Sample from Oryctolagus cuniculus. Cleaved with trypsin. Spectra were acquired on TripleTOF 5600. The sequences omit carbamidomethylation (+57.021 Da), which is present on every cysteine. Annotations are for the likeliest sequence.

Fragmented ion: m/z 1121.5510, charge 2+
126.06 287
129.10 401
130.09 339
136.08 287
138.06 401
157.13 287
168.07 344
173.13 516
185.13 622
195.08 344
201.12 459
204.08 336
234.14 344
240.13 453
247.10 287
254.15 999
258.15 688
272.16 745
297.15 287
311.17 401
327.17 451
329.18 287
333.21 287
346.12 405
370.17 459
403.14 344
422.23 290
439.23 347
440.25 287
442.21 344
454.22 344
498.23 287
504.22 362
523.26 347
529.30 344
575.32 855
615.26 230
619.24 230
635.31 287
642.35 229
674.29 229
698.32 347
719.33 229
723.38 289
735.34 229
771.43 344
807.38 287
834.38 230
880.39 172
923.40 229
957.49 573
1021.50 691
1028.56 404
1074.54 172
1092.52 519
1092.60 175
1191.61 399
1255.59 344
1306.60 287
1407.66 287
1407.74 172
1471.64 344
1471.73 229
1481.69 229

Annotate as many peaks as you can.
y2 +SK = 234.14; y3 +V = 333.21; y5 +NQ = 575.32; y9 = 1021.50; y10 +A = 1092.52; y11 +Y = 1255.59; b2 +AL = 185.13; b3 +S = 272.16; b6 +LGS = 529.30; b8 +LE = 771.43; b14 = 1407.66; y1-NH3 = 130.09; y9-CH4SO = 957.49; y10-H2O = 1074.54; b3-H2O = 254.15; internal-SLG-H2O = 240.13; internal-SLG = 258.15; internal-ETD = 346.12; imm. Y = 136.08

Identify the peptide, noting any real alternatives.
ALSLGSLETDYAGEM(+15.99)INQVSK
Confidence in the match: confident
Other candidates: none

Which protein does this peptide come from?
Adhesion G-protein coupled receptor G2 (ADGRG2, G1SSU5), residues 372 to 392.

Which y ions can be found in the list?
y2, y3, y5, y9, y10 and y11.